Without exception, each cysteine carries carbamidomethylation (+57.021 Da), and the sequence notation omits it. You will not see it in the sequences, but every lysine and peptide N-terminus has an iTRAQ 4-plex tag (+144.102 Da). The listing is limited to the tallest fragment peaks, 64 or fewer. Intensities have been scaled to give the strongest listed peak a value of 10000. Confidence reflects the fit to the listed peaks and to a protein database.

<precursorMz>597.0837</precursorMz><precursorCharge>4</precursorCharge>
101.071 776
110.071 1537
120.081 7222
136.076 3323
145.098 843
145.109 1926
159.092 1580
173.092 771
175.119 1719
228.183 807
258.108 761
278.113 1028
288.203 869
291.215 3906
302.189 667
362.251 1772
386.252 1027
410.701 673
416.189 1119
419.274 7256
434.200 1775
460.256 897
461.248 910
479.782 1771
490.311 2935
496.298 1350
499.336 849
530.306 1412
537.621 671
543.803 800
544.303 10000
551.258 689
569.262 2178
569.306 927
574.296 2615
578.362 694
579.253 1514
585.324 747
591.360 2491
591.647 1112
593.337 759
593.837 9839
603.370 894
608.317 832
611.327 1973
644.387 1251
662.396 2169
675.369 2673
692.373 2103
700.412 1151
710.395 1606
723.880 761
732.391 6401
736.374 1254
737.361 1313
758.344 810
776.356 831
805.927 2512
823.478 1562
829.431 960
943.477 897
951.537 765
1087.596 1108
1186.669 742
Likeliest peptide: AKDINQEVYNFLATAGAK (confident, 99%)
Mods: only the fixed ones; Calculated mass: 2384.3065 Da; Error: -0.3 ppm; Bonds covered: 13 of 17; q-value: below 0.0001; Source protein: Aconitate hydratase, mitochondrial (Aco2, Q99KI0); Position in protein: 143-160; Protein's organism: Mus musculus; Neutral mass: 2384.306 Da; Residues the ladder does not order: A1-D3, I4-Q6
Peak labels:
101.071 776 "imm Q"
110.071 1537 "?"
120.081 7222 "imm F"
136.076 3323 "imm Y"
145.098 843 "AT-CO internal"
145.109 1926 "tag ion"
159.092 1580 "?"
173.092 771 "AT internal"
175.119 1719 "?"
228.183 807 "?"
258.108 761 "QE internal"
278.113 1028 "YN internal"
288.203 869 "?"
291.215 3906 "y1+"
302.189 667 "b3++"
362.251 1772 "y2+"
386.252 1027 "?"
410.701 673 "?"
416.189 1119 "?"
419.274 7256 "y3+"
434.200 1775 "?"
460.256 897 "?"
461.248 910 "?"
479.782 1771 "b6++"
490.311 2935 "y4+"
496.298 1350 "?"
499.336 849 "?"
530.306 1412 "?"
537.621 671 "?"
543.803 800 "?"
544.303 10000 "b7++"
551.258 689 "?"
569.262 2178 "?"
569.306 927 "?"
574.296 2615 "?"
578.362 694 "?"
579.253 1514 "?"
585.324 747 "b8-NH3++"
591.360 2491 "y5+"
591.647 1112 "?"
593.337 759 "?"
593.837 9839 "b8++"
603.370 894 "b3+"
608.317 832 "?"
611.327 1973 "?"
644.387 1251 "y6-H2O+"
662.396 2169 "y6+"
675.369 2673 "b9++"
692.373 2103 "?"
700.412 1151 "?"
710.395 1606 "?"
723.880 761 "b10-NH3++"
732.391 6401 "b10++"
736.374 1254 "?"
737.361 1313 "?"
758.344 810 "?"
776.356 831 "?"
805.927 2512 "b11++"
823.478 1562 "?"
829.431 960 "?"
943.477 897 "?"
951.537 765 "?"
1087.596 1108 "b7+"
1186.669 742 "b8+"

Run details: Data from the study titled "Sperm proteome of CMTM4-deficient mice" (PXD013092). Biological source: Mus musculus. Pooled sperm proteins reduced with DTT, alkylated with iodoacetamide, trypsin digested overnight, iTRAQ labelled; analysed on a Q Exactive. Conditions of this sample: material: sperm; itraq mix: Cmtm4 knockout and wild type. Proteins were cut into peptides with trypsin. Which instrument? Q Exactive.